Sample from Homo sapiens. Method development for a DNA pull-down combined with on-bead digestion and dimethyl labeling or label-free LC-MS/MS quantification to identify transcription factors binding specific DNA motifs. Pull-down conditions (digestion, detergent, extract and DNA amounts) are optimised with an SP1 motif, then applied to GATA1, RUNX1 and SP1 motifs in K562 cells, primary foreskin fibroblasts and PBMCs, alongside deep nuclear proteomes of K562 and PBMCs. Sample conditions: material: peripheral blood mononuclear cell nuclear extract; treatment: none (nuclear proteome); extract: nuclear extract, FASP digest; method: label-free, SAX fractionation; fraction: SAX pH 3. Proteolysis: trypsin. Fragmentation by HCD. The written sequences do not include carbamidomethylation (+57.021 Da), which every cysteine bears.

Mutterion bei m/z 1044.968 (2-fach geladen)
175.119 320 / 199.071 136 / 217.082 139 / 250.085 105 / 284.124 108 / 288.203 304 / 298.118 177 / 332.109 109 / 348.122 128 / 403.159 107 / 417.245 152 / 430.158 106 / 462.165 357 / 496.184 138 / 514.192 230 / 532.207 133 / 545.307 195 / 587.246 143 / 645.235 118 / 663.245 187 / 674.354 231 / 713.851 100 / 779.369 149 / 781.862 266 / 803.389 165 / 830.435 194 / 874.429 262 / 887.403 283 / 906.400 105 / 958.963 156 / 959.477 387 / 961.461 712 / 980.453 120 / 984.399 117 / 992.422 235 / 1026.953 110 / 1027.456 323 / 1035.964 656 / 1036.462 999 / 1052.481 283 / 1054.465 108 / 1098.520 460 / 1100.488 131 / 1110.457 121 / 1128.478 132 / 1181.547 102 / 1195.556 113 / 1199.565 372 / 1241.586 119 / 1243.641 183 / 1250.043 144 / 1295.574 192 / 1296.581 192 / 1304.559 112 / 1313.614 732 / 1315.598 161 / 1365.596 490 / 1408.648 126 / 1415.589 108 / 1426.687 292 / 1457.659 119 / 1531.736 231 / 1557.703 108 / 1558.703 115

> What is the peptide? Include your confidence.
EWSEMINTHSAEEQEIR
Reliability: very strong, 99%

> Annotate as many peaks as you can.
y1 (175.12) | int SE-H2O (199.07) | int SE (217.08) | y2 (288.20) | b2-H2O (298.12) | int SEM (348.12) | b3 (403.16) | y3 (417.25) | b4-H2O (514.19) | b4 (532.21) | y4 (545.31) | b5-H2O (645.24) | b5 (663.25) | y5 (674.35) | y12(2+) (713.85) | y13(2+) (779.37) | y6 (803.39) | y7 (874.43) | y15(2+) (887.40) | y8 (961.46) | y16(2+) (980.45) | p-H2O(2+) (1035.96) | p-NH3(2+) (1036.46) | y9 (1098.52) | a9 (1100.49) | b9-H2O (1110.46) | b9 (1128.48) | y10-H2O (1181.55) | y10 (1199.57) | y11-NH3 (1296.58) | y11 (1313.61) | b12 (1415.59) | y12 (1426.69)

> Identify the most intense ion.
m/z: 1036.462 | Ion: p-NH3(2+) | Description: the whole peptide after loss of ammonia